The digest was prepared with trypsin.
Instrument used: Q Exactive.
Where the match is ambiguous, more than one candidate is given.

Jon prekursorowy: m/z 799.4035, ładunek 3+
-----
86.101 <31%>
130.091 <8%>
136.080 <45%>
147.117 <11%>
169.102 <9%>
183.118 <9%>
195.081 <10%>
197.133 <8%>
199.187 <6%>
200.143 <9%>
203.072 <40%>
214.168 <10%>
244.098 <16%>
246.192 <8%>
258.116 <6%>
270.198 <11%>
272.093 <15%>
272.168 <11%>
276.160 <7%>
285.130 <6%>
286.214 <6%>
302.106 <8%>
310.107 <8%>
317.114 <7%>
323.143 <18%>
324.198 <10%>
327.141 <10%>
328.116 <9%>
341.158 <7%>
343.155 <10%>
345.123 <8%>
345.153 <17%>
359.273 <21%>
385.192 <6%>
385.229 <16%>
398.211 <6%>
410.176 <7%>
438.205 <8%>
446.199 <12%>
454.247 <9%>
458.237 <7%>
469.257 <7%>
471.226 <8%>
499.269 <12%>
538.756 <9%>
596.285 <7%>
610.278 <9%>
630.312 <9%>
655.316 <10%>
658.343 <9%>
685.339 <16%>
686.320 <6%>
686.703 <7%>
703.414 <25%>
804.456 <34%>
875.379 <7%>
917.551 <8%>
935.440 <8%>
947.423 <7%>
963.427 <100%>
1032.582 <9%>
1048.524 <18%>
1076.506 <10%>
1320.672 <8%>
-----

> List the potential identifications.
RLDNADDYISDSGGLTSQELVK (prob. 99%)

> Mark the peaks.
L/I immonium 86.101
y1-NH3 130.091
Y immonium 136.080
y1 147.117
y2 246.192
b2 270.198
int GLT 272.168
int ADD 302.106
int DSGG 317.114
y3 359.273
b3 385.229
int TSQE 446.199
int SQEL 458.237
b4 499.269
b9^2+ 538.756
b6 685.339
y6 703.414
y7 804.456
y8 917.551
a8 935.440
b8 963.427
a9 1048.524
b9 1076.506
y13 1320.672